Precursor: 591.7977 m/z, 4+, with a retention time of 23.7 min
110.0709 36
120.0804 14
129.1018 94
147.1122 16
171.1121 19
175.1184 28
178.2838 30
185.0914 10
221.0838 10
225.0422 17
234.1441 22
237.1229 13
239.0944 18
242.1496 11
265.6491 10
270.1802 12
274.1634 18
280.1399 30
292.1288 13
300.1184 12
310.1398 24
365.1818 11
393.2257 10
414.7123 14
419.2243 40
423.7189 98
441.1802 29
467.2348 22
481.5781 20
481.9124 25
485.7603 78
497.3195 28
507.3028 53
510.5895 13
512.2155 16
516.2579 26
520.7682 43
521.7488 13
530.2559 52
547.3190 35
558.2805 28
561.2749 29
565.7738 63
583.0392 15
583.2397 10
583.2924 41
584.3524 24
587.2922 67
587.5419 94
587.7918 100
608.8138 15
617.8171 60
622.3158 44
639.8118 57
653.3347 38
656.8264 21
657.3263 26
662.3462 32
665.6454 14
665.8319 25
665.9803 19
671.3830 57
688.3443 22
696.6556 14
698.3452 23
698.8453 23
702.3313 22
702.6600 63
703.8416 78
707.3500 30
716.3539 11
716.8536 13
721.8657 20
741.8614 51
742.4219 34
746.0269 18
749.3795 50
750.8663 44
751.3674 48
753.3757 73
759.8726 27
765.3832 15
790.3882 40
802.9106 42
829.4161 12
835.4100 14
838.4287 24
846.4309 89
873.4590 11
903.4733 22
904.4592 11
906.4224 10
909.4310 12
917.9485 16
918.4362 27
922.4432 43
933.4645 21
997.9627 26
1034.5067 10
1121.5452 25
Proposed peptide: KLQC[Carbamidomethyl]SAFSHALSTSPSDKGQSK
Assignment confidence: 0.99
Modifications: carbamidomethylation on C4
Formula: C99H162N30O35S
Theoretical neutral mass: 2363.1540 Da
Matched intensity: 58%
Backbone bonds with an ion: 19 of 21
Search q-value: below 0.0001
Source protein: Protein dispatched homolog 1 (DISP1, Q96F81)
Position in protein: 1148-1169
Protein's organism: Homo sapiens
Residues whose order the peaks leave open: L2-Q3, G19-Q20
Peak identities: immonium H 110.0709, immonium F 120.0804, y1-H2O 129.1018, y1 147.1122, internal SP 185.0914, y2 234.1441, internal LQ 242.1496, y5-NH3^2+ 265.6491, y5^2+ 274.1634, internal PSD 300.1184, y8-H2O^2+ 414.7123, y4 419.2243, y8^2+ 423.7189, y9^2+ 467.2348, y14^3+ 481.5781, y14^3+ 13C 481.9124, y15^3+ 510.5895, b9^2+ 530.2559, y5 547.3190, y11^2+ 561.2749, b10^2+ 565.7738, y17^3+ 583.2924, p-H2O^4+ 587.2922, p-NH3^4+ 587.5419, p-NH3^4+ 13C 587.7918, y12-H2O^2+ 608.8138, y12^2+ 617.8171, b11^2+ 622.3158, y13^2+ 653.3347, b12-H2O^2+ 656.8264, b12-H2O^2+ 13C 657.3263, y6 662.3462, y19^3+ 665.6454, b12^2+ 665.8319, y19^3+ 13C 665.9803, b6 688.3443, b13-H2O^2+ 707.3500, b13^2+ 716.3539, b13^2+ 13C 716.8536, y14^2+ 721.8657, y21^3+ 746.0269, y7 749.3795, b14-H2O^2+ 750.8663, b14-H2O^2+ 13C 751.3674, b14^2+ 759.8726, y15^2+ 765.3832, b7 835.4100, y8 846.4309, b17^2+ 909.4310, y18^2+ 917.9485, b8 922.4432, y9 933.4645, y19^2+ 997.9627, y10 1034.5067, y11 1121.5452

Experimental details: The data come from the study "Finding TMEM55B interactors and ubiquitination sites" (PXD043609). The sample was taken from Homo sapiens. The sample: strain: U2OS; material: cells; genotype: overexpression of TMEM55B-GFP; extract: GFP immunoprecipitation, gel bands. The enzyme used for digestion was trypsin. The instrument in this experiment was Orbitrap Fusion Lumos; ions were fragmented by HCD.